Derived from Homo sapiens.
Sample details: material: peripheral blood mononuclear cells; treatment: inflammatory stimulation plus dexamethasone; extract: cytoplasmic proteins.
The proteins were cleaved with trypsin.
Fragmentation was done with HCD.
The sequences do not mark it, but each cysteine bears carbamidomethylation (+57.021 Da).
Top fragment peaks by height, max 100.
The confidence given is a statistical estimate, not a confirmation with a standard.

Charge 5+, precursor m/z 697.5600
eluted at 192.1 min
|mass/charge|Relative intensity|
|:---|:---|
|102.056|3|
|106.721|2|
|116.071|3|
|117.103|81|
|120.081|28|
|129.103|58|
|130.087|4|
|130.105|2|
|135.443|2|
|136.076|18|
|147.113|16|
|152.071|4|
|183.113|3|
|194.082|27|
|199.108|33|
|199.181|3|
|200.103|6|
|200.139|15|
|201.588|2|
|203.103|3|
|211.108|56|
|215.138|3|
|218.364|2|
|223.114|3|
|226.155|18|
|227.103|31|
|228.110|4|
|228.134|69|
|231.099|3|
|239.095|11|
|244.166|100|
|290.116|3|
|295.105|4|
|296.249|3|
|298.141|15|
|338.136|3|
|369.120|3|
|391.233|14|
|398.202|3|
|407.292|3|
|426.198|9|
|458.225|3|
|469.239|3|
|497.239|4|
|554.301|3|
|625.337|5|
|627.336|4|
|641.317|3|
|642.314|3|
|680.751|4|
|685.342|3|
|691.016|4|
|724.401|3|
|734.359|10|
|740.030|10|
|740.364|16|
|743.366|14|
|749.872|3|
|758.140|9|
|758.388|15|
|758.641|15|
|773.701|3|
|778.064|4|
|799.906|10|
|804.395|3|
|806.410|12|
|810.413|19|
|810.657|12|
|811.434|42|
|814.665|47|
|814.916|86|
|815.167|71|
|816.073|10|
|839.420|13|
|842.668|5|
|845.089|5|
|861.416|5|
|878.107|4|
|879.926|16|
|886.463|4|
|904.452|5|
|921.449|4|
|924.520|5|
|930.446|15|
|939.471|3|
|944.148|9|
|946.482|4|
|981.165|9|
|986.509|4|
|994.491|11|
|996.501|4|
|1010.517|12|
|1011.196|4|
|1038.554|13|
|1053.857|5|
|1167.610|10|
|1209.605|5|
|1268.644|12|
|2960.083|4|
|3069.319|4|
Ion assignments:
102.056: immonium E
120.081: immonium F
129.103: y1-H2O
130.087: y1-NH3
130.105: y1-H2O isotope
136.076: immonium Y
147.113: y1
200.139: a2
211.108: b2-NH3
226.155: y2-H2O
228.134: b2
244.166: y2
298.141: int PEA
391.233: y3
426.198: int QPEA
458.225: int TENL
554.301: y4
641.317: y5
806.410: y20+++
811.434: y7
924.520: y8
944.148: y24+++
1010.517: y26+++
1038.554: y9
1167.610: y10
1268.644: y11
Interpretation: VQPEAQAKVDVFREDLCTKTENLLGSYFPK with an M+1 precursor
Est. probability: 90%
Not ruled out: n/a
PTMs: only the fixed ones
Monoisotopic mass: 3481.7552 Da
Explained intensity: 42%
Cleavages seen: 14 of 29
Protein match: Proteasome activator complex subunit 1 (PSME1, Q06323)
Residues: 6-35
Precursor neutral mass: 3482.764 Da (M+1 peak)
Stretches of unproven order: V1-Q2, P3-E4, A5-Q6, A7-D10, V11-K19, L24-G25